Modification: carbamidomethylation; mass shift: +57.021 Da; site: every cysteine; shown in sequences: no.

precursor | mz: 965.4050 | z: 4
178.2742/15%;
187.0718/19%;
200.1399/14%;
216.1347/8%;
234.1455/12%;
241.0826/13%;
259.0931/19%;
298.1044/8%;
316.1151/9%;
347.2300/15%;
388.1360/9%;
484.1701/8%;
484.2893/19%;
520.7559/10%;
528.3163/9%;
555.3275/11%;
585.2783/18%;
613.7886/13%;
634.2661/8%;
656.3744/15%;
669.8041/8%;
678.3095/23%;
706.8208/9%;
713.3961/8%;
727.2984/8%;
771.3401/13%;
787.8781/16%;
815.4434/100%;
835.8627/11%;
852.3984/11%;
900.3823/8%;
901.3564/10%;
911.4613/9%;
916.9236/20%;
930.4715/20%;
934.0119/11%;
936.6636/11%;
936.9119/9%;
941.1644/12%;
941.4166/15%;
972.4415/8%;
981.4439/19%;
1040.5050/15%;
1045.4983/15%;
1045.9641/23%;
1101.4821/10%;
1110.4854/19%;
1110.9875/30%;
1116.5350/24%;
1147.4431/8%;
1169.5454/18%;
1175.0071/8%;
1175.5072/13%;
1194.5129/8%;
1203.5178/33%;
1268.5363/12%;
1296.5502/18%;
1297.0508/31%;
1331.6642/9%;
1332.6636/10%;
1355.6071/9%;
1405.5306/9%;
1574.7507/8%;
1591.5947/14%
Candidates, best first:
1. AKKAEQGS[Phospho]EEEGEGEEEEEEGGESKADDPYAHLSK (0.99)
Molecular formula: C154H237N42O72P; Intensity explained: 85%; Cleavages seen: 22 of 34; Neutral mass: 3857.591 Da; Residues the ladder does not order: A1-K2, K3-E5, S8-E11, G12-E13, G21-E23, S24-K25, P29-Y30, S34-K35
What each peak is:
178.2742/15% "none";
187.0718/19% "int(EG)";
200.1399/14% "b2";
216.1347/8% "y2-H2O";
234.1455/12% "y2";
241.0826/13% "int(EE-H2O)";
259.0931/19% "int(EE)";
298.1044/8% "int(EEG-H2O)";
316.1151/9% "int(EEG)";
347.2300/15% "y3";
388.1360/9% "int(EEE)";
484.1701/8% "none";
484.2893/19% "y4";
520.7559/10% "b10-H3PO4²⁺";
528.3163/9% "b5";
555.3275/11% "y5";
585.2783/18% "b11-H3PO4²⁺";
613.7886/13% "b12-H3PO4²⁺";
634.2661/8% "b11²⁺";
656.3744/15% "b6";
669.8041/8% "none";
678.3095/23% "b13-H3PO4²⁺";
706.8208/9% "b14-H3PO4²⁺";
713.3961/8% "b7";
727.2984/8% "b13²⁺";
771.3401/13% "b15-H3PO4²⁺";
787.8781/16% "y15²⁺";
815.4434/100% "y7";
835.8627/11% "b16-H3PO4²⁺";
852.3984/11% "y16²⁺";
900.3823/8% "b17-H3PO4²⁺";
901.3564/10% "none";
911.4613/9% "b9-H3PO4";
916.9236/20% "y17²⁺";
930.4715/20% "y8";
934.0119/11% "none";
936.6636/11% "none";
936.9119/9% "none";
941.1644/12% "none";
941.4166/15% "none";
972.4415/8% "y18-H2O²⁺";
981.4439/19% "y18²⁺";
1040.5050/15% "b10-H3PO4";
1045.4983/15% "y9";
1045.9641/23% "y19²⁺";
1101.4821/10% "y20-H2O²⁺";
1110.4854/19% "y20²⁺";
1110.9875/30% "y20²⁺ iso1";
1116.5350/24% "y10";
1147.4431/8% "none";
1169.5454/18% "b11-H3PO4";
1175.0071/8% "y21²⁺";
1175.5072/13% "y21²⁺ iso1";
1194.5129/8% "y22-H2O²⁺";
1203.5178/33% "y22²⁺";
1268.5363/12% "none";
1296.5502/18% "y24²⁺";
1297.0508/31% "y24²⁺ iso1";
1331.6642/9% "y12";
1332.6636/10% "y12 iso1";
1355.6071/9% "b13-H3PO4";
1405.5306/9% "none";
1574.7507/8% "y15";
1591.5947/14% "none"

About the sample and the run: Species in the dataset: Saccharomyces cerevisiae and Homo sapiens. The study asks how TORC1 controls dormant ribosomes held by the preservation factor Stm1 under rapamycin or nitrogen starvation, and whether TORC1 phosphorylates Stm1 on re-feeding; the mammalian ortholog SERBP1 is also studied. Conditions of this sample: extract: phosphopeptides (Fe(III)-IMAC enrichment). The instrument was Orbitrap Fusion Lumos.